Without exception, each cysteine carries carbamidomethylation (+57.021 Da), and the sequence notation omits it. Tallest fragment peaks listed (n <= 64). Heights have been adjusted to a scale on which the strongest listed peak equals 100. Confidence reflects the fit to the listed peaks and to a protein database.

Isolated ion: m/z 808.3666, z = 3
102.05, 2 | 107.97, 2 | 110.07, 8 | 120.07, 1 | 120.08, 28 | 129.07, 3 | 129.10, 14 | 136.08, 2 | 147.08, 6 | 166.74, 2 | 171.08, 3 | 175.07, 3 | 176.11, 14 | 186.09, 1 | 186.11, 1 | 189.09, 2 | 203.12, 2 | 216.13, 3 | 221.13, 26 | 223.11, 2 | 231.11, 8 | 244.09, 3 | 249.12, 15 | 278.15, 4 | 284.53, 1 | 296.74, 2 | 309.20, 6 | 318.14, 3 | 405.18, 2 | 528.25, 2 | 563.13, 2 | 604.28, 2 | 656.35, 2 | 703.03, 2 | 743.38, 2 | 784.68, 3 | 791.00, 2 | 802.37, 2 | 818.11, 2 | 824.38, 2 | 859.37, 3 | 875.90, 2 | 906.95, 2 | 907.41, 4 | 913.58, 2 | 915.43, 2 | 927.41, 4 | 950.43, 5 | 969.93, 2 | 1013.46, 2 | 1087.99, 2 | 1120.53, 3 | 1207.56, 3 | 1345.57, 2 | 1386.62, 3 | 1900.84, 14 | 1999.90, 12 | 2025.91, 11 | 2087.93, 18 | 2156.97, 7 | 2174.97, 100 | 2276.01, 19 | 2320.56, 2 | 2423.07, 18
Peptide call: FTSSTSYNRGDSTFESKSYKM
ID confidence: high, 99%
Modifications: none; Chemical formula: C104H155N27O38S; Precursor error: +1.3 ppm; Backbone bonds with an ion: 10 of 20; Source protein: Fibrinogen alpha chain (FGA, P02671)
Matched peaks: immonium E (102.05); immonium F (120.08); immonium Y (136.08); SS-CO internal (147.08); TS-H2O internal (171.08); SS internal (175.07); TS internal (189.09); SK internal (216.13); a2 (221.13); b2-H2O (231.11); b2 (249.12); y2 (278.15); b3-H2O (318.14); b4-H2O (405.18); y4 (528.25); y10++ (604.28); y5 (656.35); y6 (743.38); prec-H2O+++ (802.37); y16++ (950.43); y19++ (1087.99); y9 (1120.53); y10 (1207.56); y18 (2087.93); y19-H2O (2156.97); y19 (2174.97); y20 (2276.01); prec (2423.07)

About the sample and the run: Derived from Homo sapiens. Digestion enzyme: none used. The measurements were made on Q Exactive.